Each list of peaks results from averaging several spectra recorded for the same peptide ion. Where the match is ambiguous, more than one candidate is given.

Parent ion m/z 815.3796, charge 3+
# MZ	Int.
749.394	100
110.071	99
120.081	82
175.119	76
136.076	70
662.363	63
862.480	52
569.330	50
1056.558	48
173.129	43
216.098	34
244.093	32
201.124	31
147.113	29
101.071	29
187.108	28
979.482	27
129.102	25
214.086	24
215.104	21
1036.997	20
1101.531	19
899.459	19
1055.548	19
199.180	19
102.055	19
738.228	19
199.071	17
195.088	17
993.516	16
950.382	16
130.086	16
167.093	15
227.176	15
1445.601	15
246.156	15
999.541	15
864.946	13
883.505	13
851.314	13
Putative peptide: NEQDGGDLVYFQGHISPGVYAR with a sodium ion in place of a proton (+21.982 Da) (unlocalised), probability 99%
Protein: Pyruvate dehydrogenase E1 component (aceE, P0AFG8) | Residues: 130-151
Labelled peaks: imm(Q) 101.071 | imm(E) 102.055 | imm(H) 110.071 | imm(F) 120.081 | imm(Y) 136.076 | GH-CO internal 167.093 | IS-CO internal 173.129 | y1 175.119 | GH internal 195.088 | IS internal 201.124 | a2 216.098 | b2 244.093 | y2 246.156 | y6 662.363 | b7 738.228 | y7 749.394 | b8 851.314 | y8 862.480 | b9 950.382 | y18²⁺ 979.482 | y9 999.541 | y19²⁺ 1036.997 | y10 1056.558 | b13 1445.601

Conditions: Sample origin: Escherichia coli. Fragmentation technique: HCD.